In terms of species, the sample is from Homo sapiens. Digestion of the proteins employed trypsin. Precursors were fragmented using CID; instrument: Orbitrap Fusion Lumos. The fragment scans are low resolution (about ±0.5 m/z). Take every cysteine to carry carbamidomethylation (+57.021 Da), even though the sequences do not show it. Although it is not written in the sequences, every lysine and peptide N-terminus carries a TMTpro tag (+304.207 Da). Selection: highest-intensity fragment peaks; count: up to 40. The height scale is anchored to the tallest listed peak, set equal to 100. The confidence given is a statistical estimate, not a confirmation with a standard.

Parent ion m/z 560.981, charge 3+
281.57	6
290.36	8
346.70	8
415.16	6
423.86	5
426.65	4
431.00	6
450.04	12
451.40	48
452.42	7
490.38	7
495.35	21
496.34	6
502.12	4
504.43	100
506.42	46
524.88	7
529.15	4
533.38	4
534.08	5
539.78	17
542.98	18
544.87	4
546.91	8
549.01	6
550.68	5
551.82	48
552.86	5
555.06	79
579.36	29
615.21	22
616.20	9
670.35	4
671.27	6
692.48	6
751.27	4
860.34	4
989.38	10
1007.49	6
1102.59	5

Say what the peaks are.
451.40  y1 +K
579.36  y2 +Q
290.36  y2^2
692.48  y3 +L
346.70  y3^2
615.21  y7^2
989.38  b5
495.35  b5^2
1102.59  b6 +L
551.82  b6^2
533.38  b2-18
542.98  b6-18^2
555.06  p-18^3

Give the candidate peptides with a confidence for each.
FVDYCLQK [secure, 99%]

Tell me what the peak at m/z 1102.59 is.
At m/z 1102.59 the ion is b6, which denotes the first 6 residues (FVDYCL), charge 1+.